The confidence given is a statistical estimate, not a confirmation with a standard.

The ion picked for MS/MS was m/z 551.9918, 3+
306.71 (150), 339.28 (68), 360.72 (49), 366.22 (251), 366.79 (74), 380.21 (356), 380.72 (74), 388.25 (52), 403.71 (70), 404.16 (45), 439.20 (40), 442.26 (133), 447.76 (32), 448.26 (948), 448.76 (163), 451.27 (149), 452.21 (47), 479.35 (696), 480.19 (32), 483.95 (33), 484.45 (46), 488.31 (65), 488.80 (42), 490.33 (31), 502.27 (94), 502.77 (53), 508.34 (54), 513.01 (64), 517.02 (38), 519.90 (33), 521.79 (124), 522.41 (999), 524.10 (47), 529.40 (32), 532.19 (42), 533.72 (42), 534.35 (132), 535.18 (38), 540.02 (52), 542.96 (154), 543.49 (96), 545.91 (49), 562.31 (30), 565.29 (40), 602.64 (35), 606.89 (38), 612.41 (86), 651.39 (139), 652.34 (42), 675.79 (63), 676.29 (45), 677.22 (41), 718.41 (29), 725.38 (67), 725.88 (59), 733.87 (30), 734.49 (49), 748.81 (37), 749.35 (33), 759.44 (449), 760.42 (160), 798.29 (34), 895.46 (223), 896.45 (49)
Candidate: (tmtpro)-HLGFPFK(tmtpro)EA
Assignment confidence: 99%
Mods: a TMTpro tag on the N-terminus and a TMTpro tag on K7 | Theoretical neutral mass: 1652.9536 Da | Matched intensity: 49% | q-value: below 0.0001 | Source protein: Large ribosomal subunit protein uL5 (rplE, A0ABY3WDW5) | Residues: 177-185 | Organism: Streptomyces formicae | Order not fixed by the main ion series: L2-G3, P5-F6, E8-A9
Assignments: 306.71: b3 2+, 380.21: b4 2+, 442.26: b1, 448.26: y5 2+, 479.35: b7 3+, 502.27: b6 2+, 521.79: y6 2+, 606.89: y8 2+, 612.41: b3, 651.39: y3, 652.34: y3 M+1, 718.41: b7 2+, 759.44: b4, 760.42: b4 M+1, 895.46: y5, 896.45: y5 M+1

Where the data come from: Origin (species): Streptomyces formicae. Conditions of this sample: material: whole-cell biomass; medium: SFM agar; time: 5 days growth. Proteins were digested with trypsin. The spectra come from Orbitrap Eclipse, and fragmentation was by CID. Expect fragment mass errors of up to 0.5 m/z.